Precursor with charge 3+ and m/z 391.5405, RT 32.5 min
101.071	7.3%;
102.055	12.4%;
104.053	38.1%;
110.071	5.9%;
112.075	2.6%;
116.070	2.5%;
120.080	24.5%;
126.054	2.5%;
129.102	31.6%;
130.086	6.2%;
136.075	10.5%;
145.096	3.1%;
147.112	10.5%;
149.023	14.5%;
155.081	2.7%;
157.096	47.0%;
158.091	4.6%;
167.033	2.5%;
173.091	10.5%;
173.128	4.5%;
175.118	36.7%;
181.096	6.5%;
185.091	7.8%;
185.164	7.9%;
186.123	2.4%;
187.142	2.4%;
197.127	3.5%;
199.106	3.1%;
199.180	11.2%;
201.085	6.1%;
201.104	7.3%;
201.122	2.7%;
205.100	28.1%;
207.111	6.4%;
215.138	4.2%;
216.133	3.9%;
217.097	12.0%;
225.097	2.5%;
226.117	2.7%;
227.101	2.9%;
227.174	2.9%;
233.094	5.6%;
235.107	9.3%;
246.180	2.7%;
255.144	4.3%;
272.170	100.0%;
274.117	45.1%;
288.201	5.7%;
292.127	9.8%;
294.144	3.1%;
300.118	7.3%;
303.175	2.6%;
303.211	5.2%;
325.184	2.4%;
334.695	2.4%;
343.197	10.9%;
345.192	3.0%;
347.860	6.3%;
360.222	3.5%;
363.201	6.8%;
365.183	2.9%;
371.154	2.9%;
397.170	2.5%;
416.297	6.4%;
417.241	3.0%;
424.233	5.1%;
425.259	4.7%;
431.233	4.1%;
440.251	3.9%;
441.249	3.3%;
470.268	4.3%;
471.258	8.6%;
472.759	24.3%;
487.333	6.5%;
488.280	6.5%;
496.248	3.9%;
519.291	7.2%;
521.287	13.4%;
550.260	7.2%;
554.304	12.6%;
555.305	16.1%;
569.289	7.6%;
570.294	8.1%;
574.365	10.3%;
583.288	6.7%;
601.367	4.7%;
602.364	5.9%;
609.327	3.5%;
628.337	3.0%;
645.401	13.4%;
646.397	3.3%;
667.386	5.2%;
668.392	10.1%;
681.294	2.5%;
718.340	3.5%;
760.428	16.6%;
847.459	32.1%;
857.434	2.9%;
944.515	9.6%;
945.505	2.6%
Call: MPPSDASALKR (confidence 0.99)
Mods: none | Formula: C49H85N15O16S | Precursor error: -1.9 ppm | Intensity explained: 27% | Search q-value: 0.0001 | Protein match: Ribosomal protein S6 modification protein-related protein (VC_2333, Q9KPN3) | Organism: Vibrio cholerae | Measured neutral mass: 1171.600 Da
Fragment annotation:
- y1, 175.118
- y2, 303.211
- y3, 416.297
- y4, 487.333
- y5, 574.365
- y6, 645.401
- y7, 760.428
- y8, 847.459
- y8²⁺, 424.233
- y9, 944.515
- y9²⁺, 472.759
- y10²⁺, 521.287
- y10³⁺, 347.860
- y1-NH3, 158.091
- a2, 201.104
- int(PSD), 300.118
- int(ASAL), 343.197
- int(PSDA), 371.154
- int(PPSD), 397.170
- immonium M, 104.053

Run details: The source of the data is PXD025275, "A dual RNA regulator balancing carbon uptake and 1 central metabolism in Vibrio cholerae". Source organism: Vibrio cholerae O1 biovar El Tor str. N16961. Recorded for this sample: material: cell lysate immunoprecipitate; genotype: wild type with SPA-tagged vcdP over-expression plasmid; treatment: anti-FLAG pull-down; medium: LB; time: mid-log phase. The proteins underwent trypsin digestion. Measured on Q Exactive Plus (HCD).